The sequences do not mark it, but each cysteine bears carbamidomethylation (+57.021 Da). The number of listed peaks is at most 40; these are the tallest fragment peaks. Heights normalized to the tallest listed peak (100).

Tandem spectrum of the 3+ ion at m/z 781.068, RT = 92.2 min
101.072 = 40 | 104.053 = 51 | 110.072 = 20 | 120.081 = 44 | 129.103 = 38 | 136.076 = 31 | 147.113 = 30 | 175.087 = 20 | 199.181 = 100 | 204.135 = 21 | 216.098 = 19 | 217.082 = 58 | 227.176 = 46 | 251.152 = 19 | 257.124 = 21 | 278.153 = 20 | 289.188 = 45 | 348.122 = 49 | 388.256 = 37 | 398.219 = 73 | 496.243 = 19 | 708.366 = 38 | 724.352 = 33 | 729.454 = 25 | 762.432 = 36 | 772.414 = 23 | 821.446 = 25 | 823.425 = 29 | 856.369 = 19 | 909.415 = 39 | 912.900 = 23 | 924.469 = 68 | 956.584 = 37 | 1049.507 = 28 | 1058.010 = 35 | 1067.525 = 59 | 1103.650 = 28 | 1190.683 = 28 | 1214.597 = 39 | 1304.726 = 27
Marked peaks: 147.11: y(1); 278.15: y(2); 708.37: y(6); 821.45: y(7); 1058.01: y(18)(2+); 227.18: b(2); 129.10: y(1)-H2O; 1049.51: y(18)-NH3(2+); 199.18: a(2); 101.07: immonium Q; 104.05: immonium M; 136.08: immonium Y
Likeliest peptide: LLEGEDIKTTEYQLSTLEMK
Posterior probability: 0.90
Intensity explained: 34%
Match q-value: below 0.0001
Measured neutral mass: 2340.182 Da
Order not fixed by the main ion series: E3-Q13, S15-E18
Probably co-isolated: AGQNSFNLELVVAAK/2 at m/z 780.93, with 257.12: b(3); 289.19: y(3); 388.26: y(4); 729.45: y(7); 956.58: y(9); 1103.65: y(10); 1190.68: y(11); 1304.73: y(12)

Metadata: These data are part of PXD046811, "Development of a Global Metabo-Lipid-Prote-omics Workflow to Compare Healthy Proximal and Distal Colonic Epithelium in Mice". Source species: Mus musculus. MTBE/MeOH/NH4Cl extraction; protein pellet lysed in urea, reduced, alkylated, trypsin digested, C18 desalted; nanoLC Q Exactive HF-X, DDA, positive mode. Experimental condition: genotype: wild type; health: healthy. Peptides were produced with trypsin as the protease. MS2 spectra: HCD, acquired on Q Exactive HF-X.